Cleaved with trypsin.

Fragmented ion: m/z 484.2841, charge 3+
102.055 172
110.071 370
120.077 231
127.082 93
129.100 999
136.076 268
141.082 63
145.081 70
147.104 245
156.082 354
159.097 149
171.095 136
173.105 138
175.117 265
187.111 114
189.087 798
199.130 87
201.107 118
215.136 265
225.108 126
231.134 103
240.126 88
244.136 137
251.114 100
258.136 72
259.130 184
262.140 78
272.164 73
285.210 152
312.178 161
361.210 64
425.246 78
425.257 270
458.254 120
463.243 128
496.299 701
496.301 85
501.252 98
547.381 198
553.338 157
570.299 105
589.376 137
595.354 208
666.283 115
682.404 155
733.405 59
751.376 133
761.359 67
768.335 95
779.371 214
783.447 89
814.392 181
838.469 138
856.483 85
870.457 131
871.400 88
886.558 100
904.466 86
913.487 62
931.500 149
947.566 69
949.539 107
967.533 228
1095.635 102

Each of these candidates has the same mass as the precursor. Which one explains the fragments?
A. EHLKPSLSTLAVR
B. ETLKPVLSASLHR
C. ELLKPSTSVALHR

Final answer: C, ELLKPSTSVALHR.

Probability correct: 0.99
Ions assigned:
a1 102.055
imm H 110.071
y1 175.117
a2 215.136
y2 312.178
y3 425.257
y4 496.299
y6 682.404
y7 783.447
b8-H2O 838.469
b8 856.483
y9-H2O 949.539
y9 967.533
y10 1095.635